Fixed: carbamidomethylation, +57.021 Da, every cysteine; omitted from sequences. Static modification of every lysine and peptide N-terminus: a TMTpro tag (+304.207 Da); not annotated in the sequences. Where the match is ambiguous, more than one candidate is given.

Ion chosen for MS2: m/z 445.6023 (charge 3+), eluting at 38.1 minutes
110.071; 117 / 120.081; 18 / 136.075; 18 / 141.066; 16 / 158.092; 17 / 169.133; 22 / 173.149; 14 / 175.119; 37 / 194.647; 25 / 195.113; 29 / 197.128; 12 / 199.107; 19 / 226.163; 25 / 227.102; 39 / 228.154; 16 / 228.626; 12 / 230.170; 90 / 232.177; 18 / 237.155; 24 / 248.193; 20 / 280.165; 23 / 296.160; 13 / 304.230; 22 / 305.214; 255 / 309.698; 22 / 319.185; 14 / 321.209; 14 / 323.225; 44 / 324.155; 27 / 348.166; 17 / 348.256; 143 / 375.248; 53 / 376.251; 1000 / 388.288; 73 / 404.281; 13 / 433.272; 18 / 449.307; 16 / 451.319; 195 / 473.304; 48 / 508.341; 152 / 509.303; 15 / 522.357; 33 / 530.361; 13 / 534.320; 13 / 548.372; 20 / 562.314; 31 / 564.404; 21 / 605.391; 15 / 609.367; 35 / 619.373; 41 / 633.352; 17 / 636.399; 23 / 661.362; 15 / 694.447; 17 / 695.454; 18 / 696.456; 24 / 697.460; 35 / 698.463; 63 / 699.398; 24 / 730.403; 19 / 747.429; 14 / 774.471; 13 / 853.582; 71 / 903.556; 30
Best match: APPEQGK
ID confidence: fairly confident
Formula: C47[13C]14H101N11[15N]4O17
Share of listed intensity explained: 60%
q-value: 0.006
Source protein: Sterol O-acyltransferase 1 (Soat1, Q61263)
Protein positions: 104-110
Protein's organism: Mus musculus
Order not shown by the fragments: P3-E4
Labelled peaks: y1 at 451.319, y1 2+ at 226.163, y2 at 508.341, y3 at 636.399, b1 at 376.251, b2 at 473.304, b4 at 699.398, y3-NH3 at 619.373, y4-H2O at 747.429, a1 at 348.256, int. PP at 195.113, int. PE-CO at 199.107, int. PE at 227.102, int. PPE at 324.155, intact tag at 305.214

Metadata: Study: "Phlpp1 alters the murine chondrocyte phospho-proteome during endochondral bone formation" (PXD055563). Sample from Mus musculus. Conditions of this sample: material: chondrocytes; extract: total protein (unenriched); fraction: 01. The peptides come from proteins digested with trypsin. Note that the instrument was Orbitrap Fusion Lumos.